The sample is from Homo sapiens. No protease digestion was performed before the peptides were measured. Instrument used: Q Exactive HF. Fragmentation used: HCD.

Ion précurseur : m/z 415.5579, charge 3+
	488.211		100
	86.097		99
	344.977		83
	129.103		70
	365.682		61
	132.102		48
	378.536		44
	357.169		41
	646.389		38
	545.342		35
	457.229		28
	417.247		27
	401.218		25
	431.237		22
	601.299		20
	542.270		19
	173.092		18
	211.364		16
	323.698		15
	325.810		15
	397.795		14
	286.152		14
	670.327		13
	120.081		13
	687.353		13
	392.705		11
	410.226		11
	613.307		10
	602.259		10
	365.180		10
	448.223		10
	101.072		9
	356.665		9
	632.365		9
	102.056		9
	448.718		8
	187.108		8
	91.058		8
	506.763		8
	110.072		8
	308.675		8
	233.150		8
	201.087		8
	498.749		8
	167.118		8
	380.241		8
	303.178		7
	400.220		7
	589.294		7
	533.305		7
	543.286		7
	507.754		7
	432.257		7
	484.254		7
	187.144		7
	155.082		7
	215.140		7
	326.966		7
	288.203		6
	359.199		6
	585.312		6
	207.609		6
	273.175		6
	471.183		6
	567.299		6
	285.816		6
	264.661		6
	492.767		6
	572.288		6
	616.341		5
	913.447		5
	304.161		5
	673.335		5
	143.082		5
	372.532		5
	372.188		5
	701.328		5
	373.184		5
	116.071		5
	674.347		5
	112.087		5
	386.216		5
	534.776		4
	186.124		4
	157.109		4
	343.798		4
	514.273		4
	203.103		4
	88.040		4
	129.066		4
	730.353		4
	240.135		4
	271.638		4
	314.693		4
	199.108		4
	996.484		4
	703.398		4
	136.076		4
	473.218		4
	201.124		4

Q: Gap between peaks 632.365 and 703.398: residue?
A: A gap of 71.033 fits alanine (A), residue mass 71.037.

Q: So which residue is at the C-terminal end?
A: L/I (leucine or isoleucine).

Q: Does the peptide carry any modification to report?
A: Negative.

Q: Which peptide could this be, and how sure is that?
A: REQQAGKDVTL
How sure: 99%
Close rivals: none

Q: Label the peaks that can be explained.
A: 86.097 (imm(L/I)) | 132.102 (y1+) | 457.229 (b8++) | 542.270 (b4+) | 286.152 (b2+) | 670.327 (b6+) | 613.307 (b5+) | 448.223 (b8-H2O++) | 101.072 (imm(Q)) | 632.365 (y6+) | 102.056 (imm(E)) | 448.718 (b8-NH3++) | 506.763 (b9++) | 233.150 (y2+) | 400.220 (internal GKDV) | 215.140 (y2-H2O+) | 585.312 (a5+) | 207.609 (b3++) | 913.447 (b8+) | 372.188 (internal AGKD) | 112.087 (imm(R-NH3)) | 386.216 (a3+) | 514.273 (a4+) | 88.040 (imm(D)) | 271.638 (b4++) | 703.398 (y7+)

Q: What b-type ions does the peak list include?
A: b2, b3, b4, b5, b6, b8 and b9.

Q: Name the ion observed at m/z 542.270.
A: For m/z 542.270, the assignment is b4+: the first 4 residues (REQQ), charge 1+.

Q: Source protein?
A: Methenyltetrahydrofolate synthase domain-containing protein (MTHFSD, Q2M296), residues 245 to 255.

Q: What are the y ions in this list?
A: y1, y2, y6 and y7.